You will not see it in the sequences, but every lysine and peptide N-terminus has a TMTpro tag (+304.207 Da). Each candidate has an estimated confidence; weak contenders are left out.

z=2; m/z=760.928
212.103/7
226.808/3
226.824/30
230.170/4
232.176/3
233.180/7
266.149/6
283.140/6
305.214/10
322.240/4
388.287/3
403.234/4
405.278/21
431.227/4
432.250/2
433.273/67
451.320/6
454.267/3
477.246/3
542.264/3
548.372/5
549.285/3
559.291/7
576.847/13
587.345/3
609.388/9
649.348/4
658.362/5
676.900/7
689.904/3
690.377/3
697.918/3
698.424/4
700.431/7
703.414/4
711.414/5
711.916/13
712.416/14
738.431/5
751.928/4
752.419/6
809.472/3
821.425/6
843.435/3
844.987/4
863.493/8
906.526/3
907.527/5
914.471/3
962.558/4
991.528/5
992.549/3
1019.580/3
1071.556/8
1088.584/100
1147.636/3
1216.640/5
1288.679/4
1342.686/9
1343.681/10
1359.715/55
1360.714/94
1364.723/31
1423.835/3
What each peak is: y5 = 559.291, y6 +V = 658.362, y7 +Y = 821.425, y9 +GL = 991.528, y10 +P = 1088.584, b1 +Q = 433.273, b3 +PG = 587.345, b4 +L = 700.431, b5 +Y = 863.493, b6 +V = 962.558, b7 +G = 1019.580, b8 +Q = 1147.636, y5-NH3 = 542.264, y10-NH3 = 1071.556, a1 = 405.278, parent-H2O(2+) = 751.928, parent-NH3(2+) = 752.419, internal-PGLY = 431.227, intact tag = 305.214
Call: QPGLYVGQQAR
Estimated confidence: 0.99
Molecular formula: C61[13C]7H110N18[15N]2O19
Cleavages seen: 8 of 10
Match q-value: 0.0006
Observed mass: 1519.841 Da
Residues the ladder does not order: Q9-R11

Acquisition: Digest: trypsin. The mass spectrometer was Orbitrap Fusion Lumos.